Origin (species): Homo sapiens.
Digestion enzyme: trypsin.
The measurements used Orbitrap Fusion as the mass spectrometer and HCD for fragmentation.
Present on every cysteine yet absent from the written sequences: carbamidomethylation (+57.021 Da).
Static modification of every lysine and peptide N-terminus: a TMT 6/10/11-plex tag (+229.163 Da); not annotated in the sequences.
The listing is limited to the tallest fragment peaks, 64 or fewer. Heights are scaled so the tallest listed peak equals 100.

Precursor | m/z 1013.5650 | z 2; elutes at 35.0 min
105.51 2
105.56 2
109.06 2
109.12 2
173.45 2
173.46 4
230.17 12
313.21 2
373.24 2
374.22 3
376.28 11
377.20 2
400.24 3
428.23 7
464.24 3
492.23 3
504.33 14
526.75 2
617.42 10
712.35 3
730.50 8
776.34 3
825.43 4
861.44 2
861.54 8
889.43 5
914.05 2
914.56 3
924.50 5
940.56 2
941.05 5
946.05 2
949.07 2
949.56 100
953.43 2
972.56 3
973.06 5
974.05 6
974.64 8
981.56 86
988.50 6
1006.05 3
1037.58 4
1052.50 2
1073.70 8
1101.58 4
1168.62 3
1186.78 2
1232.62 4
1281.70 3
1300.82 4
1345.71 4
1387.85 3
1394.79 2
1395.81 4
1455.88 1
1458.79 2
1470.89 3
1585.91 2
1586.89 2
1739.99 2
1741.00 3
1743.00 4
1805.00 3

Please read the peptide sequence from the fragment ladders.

The precursor ion at m/z 1013.5650 carries charge 2+, so its neutral mass is 2025.115 Da.

y ladder, read from the C-terminal end, beginning with water plus a proton (19.018):
y1 376.28: +357.26 = K(+229.16)
y2 504.33: +128.05 = Q
y3 617.42: +113.09 = L/I
y4 730.50: +113.08 = L/I
y5 861.54: +131.04 = M
y7 1073.70: +212.16 = tentatively L/I + V, order unknown
y8 1186.78: +113.08 = L/I
y9 1300.82: +114.04 = N
y10 1387.85: +87.03 = S
The last y ion falls 638.27 short of MH+, which corresponds to an unassigned stretch

In the b series, reading runs from the N-terminus and begins at a proton (1.007):
b1 377.20: +376.19 = M(+15.99) with the terminal +229.16
b2 492.23: +115.03 = D
b 953.43: +461.20 = an unassigned stretch
b 1052.50: +99.07 = V

Given the precursor mass, the b ion at 492.23 and the y ion at 1387.85 break bonds that are 147.05 apart: M(+15.99)
Given the precursor mass, the b ion at 1052.50 and the y ion at 861.54 break bonds that are 113.09 apart: L/I

Spectrum assigned to M(+15.99)DM(+15.99)SNIVLMLIQK (calc. 2025.108 Da). The mass differences alone cannot distinguish L from I.

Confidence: firm
Annotated peaks: {"230.17": "tag ion", "376.28": "y1", "377.20": "b1", "428.23": "b2-CH4SO", "464.24": "a2", "492.23": "b2", "504.33": "y2", "617.42": "y3", "730.50": "y4", "776.34": "b5-CH4SO", "861.54": "y5", "889.43": "b6-CH4SO", "953.43": "b6", "981.56": "precursor-CH4SO²⁺", "988.50": "b7-CH4SO", "1052.50": "b7", "1073.70": "y7", "1101.58": "b8-CH4SO", "1186.78": "y8", "1232.62": "b9-CH4SO", "1300.82": "y9", "1345.71": "b10-CH4SO", "1387.85": "y10", "1458.79": "b11-CH4SO", "1470.89": "y11-CH4SO", "1585.91": "y12-CH4SO"}